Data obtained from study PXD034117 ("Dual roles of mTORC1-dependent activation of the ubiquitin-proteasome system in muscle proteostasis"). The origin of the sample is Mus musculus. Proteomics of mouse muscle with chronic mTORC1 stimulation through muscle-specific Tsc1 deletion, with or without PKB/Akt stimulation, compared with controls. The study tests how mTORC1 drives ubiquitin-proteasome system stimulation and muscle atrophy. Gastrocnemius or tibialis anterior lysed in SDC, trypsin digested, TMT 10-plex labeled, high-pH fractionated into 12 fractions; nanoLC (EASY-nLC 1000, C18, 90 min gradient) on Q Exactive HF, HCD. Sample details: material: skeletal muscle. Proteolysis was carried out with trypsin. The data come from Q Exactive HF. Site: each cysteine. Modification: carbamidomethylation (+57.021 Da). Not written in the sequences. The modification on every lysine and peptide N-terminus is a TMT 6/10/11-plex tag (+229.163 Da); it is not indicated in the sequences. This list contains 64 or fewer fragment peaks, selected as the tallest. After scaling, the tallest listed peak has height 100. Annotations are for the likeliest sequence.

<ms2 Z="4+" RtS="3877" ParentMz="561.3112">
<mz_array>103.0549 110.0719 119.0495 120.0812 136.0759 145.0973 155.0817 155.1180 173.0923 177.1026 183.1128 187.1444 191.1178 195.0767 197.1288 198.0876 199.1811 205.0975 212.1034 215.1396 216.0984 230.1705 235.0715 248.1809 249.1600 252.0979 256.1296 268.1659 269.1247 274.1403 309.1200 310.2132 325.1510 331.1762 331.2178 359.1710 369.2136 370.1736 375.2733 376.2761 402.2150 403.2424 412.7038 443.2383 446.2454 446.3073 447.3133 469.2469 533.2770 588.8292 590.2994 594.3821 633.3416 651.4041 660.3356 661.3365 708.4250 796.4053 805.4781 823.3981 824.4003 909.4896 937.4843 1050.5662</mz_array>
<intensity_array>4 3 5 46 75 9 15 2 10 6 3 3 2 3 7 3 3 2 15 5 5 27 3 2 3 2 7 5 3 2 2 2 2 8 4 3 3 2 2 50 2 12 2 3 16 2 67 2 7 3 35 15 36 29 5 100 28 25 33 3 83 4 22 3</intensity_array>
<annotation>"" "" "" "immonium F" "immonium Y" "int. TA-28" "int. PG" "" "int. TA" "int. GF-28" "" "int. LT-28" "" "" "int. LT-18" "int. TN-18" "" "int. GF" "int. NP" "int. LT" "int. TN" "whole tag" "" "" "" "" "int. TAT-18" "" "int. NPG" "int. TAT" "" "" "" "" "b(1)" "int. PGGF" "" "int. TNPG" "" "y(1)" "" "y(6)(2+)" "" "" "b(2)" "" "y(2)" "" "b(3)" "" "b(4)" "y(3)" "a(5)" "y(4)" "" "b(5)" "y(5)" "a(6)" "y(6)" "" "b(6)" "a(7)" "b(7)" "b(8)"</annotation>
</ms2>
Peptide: TDSGAYILTATNPGGFAK - confident
Mods: only the fixed ones | Monoisotopic mass: 2241.2047 Da | Precursor error: +4.9 ppm | Matched intensity: 91% | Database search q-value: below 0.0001 | From protein: Titin (Ttn, A2ASS6) | Residues: 23316-23333 | Observed mass: 2241.216 Da | Order taken from the database: T9-N12